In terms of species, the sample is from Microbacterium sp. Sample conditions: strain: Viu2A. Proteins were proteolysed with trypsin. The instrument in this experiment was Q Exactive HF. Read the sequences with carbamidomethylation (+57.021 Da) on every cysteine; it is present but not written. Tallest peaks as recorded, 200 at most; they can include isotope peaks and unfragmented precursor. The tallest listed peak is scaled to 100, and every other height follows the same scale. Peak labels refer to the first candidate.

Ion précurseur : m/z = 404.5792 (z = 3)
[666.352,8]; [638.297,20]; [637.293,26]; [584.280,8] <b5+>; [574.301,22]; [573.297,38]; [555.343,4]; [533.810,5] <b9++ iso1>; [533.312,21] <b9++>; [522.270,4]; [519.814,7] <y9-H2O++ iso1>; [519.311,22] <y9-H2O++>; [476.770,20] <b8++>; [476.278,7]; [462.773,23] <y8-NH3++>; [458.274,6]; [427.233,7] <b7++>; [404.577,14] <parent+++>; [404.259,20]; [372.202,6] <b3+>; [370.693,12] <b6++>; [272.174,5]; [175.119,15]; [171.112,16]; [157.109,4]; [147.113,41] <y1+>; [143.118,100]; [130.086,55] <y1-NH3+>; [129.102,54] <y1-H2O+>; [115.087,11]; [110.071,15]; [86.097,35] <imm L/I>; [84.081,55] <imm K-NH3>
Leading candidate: RNTPDRLVLK, almost certain
Modified residues: none; Precursor error: +1.0 ppm; Intensity explained: 54%; Bonds covered: 6 of 9; Order not shown by the fragments: R1-T3, P4-D5